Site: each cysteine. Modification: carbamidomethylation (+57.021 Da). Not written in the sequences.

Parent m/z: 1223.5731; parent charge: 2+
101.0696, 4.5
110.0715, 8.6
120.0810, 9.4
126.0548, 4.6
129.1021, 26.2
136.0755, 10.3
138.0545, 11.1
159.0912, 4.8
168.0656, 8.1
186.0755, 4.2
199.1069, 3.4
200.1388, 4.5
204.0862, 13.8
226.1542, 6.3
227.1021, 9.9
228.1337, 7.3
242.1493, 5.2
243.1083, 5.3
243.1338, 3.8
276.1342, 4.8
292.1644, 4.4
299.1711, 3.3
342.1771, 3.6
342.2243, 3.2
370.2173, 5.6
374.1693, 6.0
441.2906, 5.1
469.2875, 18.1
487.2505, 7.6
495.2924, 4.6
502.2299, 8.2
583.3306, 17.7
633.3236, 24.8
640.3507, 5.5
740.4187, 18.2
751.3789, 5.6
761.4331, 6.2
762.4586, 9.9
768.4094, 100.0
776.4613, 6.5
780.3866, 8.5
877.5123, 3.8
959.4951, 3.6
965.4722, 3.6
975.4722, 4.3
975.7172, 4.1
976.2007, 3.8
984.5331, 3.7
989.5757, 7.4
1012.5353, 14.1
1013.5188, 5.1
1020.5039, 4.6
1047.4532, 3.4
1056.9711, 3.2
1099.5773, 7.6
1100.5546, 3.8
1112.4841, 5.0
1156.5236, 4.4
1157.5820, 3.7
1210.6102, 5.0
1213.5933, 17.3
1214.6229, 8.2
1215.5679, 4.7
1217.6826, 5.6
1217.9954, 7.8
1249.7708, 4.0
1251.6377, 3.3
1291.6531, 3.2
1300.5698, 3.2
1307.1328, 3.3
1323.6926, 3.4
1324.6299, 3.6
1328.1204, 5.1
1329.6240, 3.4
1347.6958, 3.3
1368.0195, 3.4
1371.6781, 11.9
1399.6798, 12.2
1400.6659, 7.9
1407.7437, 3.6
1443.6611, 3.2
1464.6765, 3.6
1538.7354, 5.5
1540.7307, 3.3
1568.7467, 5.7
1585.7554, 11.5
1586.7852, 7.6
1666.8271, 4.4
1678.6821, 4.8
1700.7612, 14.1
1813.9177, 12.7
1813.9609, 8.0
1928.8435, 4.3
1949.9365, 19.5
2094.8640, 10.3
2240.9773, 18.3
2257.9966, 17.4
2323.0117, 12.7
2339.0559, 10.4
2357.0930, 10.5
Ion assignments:
1047.4532	y9
370.2173	b3 +RNV
469.2875	b4 +V
583.3306	b5 +N
640.3507	b6 +G
768.4094	b7 +Q
1012.5353	b9 +PF
1099.5773	b10 +S
1213.5933	b11 +N
1399.6798	b12 +W
1585.7554	b13 +W
1700.7612	b14 +D
1928.8435	b16 +NN
2257.9966	b19 +SNQ
2357.0930	b20 +V
299.1711	y3-H2O
751.3789	b7-NH3
1568.7467	b13-NH3
1056.9711	b18-NH3^2
2240.9773	b19-NH3
2339.0559	b20-H2O
342.2243	a3
441.2906	a4
740.4187	a7
984.5331	a9
342.1771	int NQV
101.0696	imm. Q
120.0810	imm. F
159.0912	imm. W
Suggested sequence: RNVVNGQPFSNWWDNNSNQVA
Estimated confidence: 99%
Other possibilities: none in contention
Mods: none
Chemical formula: C106H152N34O34
Calculated mass: 2445.1210 Da
Error: +4.3 ppm
Intensity explained: 43%
Bond coverage: 14 of 20
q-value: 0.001
Neutral mass: 2445.132 Da
Stretches of unproven order: R1-V3, P8-F9, S17-Q19

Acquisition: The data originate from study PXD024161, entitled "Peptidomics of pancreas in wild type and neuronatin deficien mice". The specimen is from Mus musculus. The samples were not digested with a protease. Spectrometer: Q Exactive.